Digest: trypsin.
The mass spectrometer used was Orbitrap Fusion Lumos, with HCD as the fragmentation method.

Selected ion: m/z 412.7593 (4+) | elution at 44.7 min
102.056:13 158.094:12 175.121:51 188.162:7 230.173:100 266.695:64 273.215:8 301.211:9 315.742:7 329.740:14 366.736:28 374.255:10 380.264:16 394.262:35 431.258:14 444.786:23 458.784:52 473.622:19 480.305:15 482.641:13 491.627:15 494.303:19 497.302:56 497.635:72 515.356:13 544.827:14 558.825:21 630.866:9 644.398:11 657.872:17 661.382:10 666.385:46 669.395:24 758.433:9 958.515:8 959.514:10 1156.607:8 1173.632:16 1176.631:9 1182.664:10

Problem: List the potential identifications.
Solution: (tmt)-AK(tmt)EEAEK(tmt)R (0.99)

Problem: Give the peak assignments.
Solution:
102.056: immonium E
158.094: y1-NH3+
175.121: y1+
230.173: whole tag
266.695: y2++
273.215: a1+
301.211: b1+
329.740: b2++
366.736: y4++
394.262: b3++
431.258: y5++
458.784: b4++
494.303: b5++
515.356: y2-NH3+
558.825: b6++
644.398: y3-NH3+

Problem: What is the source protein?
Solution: Ribonuclease Y (rny, Q24W62), residues 186 to 193.

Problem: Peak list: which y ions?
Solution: y1, y2, y4 and y5.

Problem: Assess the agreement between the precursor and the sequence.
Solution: By calculation the m/z is 412.7554, which means an error of +9.5 ppm.

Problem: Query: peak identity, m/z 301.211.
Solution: What appears at m/z 301.211 is b1+, namely the first residue (A), charge 1+.